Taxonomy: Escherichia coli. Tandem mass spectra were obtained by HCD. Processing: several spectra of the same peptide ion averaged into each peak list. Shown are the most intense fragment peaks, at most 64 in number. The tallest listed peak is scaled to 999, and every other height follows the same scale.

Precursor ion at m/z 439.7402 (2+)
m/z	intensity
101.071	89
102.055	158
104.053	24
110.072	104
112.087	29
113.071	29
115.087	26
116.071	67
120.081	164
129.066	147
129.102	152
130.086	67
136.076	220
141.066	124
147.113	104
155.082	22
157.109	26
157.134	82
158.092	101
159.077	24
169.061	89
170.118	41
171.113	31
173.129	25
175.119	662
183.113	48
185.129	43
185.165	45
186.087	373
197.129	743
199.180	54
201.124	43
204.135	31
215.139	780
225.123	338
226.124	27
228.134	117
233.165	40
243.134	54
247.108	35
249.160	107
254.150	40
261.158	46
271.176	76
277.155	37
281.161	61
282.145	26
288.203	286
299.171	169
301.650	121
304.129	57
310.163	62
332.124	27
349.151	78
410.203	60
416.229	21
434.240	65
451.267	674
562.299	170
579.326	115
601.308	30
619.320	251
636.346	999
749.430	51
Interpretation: ELGQYIR - near certain, 99%
Modifications: none | Formula: C39H63N11O12 | Calculated mass: 877.4658 Da | Explained intensity: 68% | Source protein: ATP-dependent dethiobiotin synthetase BioD 2 (bioD2, P0A6E9) | Protein positions: 210-216
Labelled peaks: [(101.071, "immonium Q"), (102.055, "a1+"), (112.087, "immonium R-NH3"), (136.076, "immonium Y"), (157.109, "y1-H2O+"), (158.092, "y1-NH3+"), (171.113, "internal LG"), (175.119, "y1+"), (186.087, "internal GQ"), (215.139, "a2+"), (225.123, "b2-H2O+"), (226.124, "b2-H2O+ isotope"), (243.134, "b2+"), (249.160, "internal YI-CO"), (271.176, "y2-NH3+"), (277.155, "internal YI"), (282.145, "b3-H2O+"), (288.203, "y2+"), (299.171, "internal LGQ"), (310.163, "y5-NH3++"), (349.151, "internal GQY"), (410.203, "b4-H2O+"), (434.240, "y3-NH3+"), (451.267, "y3+"), (562.299, "y4-NH3+"), (579.326, "y4+"), (619.320, "y5-NH3+"), (636.346, "y5+"), (749.430, "y6+")]